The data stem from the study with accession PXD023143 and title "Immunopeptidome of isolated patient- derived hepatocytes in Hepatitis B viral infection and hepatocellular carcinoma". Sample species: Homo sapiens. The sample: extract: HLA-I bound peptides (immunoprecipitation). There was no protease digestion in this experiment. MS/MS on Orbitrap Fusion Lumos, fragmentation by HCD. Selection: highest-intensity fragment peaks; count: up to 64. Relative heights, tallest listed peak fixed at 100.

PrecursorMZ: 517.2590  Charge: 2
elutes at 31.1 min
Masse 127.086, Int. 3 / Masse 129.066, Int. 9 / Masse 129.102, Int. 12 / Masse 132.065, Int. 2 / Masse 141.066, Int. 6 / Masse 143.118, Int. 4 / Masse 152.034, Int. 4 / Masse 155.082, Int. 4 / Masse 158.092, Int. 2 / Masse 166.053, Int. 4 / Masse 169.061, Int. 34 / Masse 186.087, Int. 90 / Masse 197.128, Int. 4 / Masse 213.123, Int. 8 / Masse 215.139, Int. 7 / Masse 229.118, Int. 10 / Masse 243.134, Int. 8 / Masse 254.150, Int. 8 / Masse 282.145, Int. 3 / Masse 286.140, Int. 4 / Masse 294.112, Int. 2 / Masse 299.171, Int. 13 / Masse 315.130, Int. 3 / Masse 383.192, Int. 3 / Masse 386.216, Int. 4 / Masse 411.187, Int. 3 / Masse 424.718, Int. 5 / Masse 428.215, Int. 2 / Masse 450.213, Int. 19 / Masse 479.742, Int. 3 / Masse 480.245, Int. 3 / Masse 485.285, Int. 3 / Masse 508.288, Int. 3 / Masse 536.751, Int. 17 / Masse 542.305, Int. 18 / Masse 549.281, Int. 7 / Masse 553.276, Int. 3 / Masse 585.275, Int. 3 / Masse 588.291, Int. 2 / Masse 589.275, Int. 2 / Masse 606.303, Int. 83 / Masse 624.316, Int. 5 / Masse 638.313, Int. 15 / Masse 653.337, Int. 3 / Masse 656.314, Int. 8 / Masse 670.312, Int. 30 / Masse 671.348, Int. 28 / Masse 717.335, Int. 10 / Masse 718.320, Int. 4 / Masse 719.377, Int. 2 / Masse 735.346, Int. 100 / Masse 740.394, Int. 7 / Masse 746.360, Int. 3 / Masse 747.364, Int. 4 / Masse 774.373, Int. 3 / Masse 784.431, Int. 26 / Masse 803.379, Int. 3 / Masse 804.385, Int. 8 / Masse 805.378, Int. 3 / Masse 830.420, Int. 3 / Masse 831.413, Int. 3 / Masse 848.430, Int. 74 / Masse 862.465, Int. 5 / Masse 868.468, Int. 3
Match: GQIEGVRQM[Oxidation] [secure, 99%]
Formula: C41H72N14O15S
Mass error: +1.2 ppm
Bond coverage: 7 of 8
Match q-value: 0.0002
Source protein: PH-interacting protein (PHIP, Q8WWQ0)
Taxon: Homo sapiens
Labelled peaks: 158.092 -> a2, 166.053 -> y1, 169.061 -> b2-NH3, 186.087 -> b2, 215.139 -> int. IE-CO, 243.134 -> int. IE, 282.145 -> b3-NH3, 286.140 -> int. EGV, 294.112 -> y2, 299.171 -> b3, 386.216 -> y3-CH4SO, 411.187 -> b4-NH3, 424.718 -> y7++, 428.215 -> b4, 450.213 -> y3, 479.742 -> y8-H2O++, 480.245 -> y8-H2O++ M+1, 485.285 -> y4-CH4SO, 542.305 -> y5-CH4SO, 549.281 -> y4, 589.275 -> y5-NH3, 606.303 -> y5, 671.348 -> y6-CH4SO, 717.335 -> y6-H2O, 718.320 -> y6-NH3, 735.346 -> y6, 784.431 -> y7-CH4SO, 830.420 -> y7-H2O, 848.430 -> y7, 868.468 -> b8